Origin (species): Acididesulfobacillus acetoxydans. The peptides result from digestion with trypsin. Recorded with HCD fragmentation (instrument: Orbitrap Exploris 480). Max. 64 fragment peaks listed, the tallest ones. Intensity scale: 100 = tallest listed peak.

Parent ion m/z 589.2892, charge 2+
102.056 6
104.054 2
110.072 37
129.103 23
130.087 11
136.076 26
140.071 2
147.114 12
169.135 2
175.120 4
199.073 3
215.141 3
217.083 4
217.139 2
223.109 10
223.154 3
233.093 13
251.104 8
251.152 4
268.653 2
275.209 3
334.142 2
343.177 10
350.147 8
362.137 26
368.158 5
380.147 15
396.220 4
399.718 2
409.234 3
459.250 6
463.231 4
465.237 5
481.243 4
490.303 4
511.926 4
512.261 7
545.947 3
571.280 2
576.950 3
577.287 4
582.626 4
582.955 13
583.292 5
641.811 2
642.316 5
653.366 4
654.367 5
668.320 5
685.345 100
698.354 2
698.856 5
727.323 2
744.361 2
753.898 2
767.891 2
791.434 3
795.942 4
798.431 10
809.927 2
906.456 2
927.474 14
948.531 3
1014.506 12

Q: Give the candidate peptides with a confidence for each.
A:
* YSEIPEHFR	confident, 99%

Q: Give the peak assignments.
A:
immonium E: 102.056
immonium H: 110.072
immonium Y: 136.076
y1: 175.120
internal-SE-H2O: 199.073
internal-SE: 217.083
a2: 223.109
b2-H2O: 233.093
b2: 251.104
y5²⁺: 343.177
b3-H2O: 362.137
b3: 380.147
y6²⁺: 399.718
y3: 459.250
y5-NH3: 668.320
y5: 685.345
y6: 798.431
y7: 927.474
y8: 1014.506